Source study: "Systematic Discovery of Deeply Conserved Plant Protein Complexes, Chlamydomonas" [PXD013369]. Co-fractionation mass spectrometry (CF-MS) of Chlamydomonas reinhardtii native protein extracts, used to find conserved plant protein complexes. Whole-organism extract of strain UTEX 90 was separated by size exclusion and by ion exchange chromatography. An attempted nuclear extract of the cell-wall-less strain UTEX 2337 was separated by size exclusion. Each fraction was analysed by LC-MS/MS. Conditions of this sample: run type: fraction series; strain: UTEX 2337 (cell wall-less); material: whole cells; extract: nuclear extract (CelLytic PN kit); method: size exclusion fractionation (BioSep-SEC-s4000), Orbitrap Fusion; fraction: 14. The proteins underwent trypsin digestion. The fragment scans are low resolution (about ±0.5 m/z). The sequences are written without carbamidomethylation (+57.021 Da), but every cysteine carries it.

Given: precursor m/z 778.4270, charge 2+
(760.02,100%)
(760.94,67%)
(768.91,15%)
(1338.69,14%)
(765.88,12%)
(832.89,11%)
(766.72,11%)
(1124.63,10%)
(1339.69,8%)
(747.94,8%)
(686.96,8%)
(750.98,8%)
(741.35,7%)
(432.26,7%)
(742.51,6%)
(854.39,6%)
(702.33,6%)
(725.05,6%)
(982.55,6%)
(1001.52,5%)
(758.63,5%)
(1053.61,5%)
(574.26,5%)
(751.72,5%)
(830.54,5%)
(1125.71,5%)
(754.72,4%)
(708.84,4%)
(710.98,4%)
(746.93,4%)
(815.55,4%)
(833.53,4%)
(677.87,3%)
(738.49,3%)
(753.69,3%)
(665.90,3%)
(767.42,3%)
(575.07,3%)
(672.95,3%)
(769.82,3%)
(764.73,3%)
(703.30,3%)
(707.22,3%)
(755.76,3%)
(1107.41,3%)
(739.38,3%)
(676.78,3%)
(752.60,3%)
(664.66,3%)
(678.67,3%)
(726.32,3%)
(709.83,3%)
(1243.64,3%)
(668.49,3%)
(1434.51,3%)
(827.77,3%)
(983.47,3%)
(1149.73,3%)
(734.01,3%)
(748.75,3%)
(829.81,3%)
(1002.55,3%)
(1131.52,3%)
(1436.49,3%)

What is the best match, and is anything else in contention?
AAAVLEWLQAADVKA
Conf.: 0.99
Competing matches: none close

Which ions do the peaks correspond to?
432.26,y4
574.26,y6
702.33,y7
703.30,y7 isotope
741.35,b7
815.55,y8
854.39,b8
982.55,b9
1001.52,y9
1002.55,y9 isotope
1053.61,b10
1124.63,b11
1125.71,b11 isotope
1243.64,y11
1338.69,b13
1339.69,b13 isotope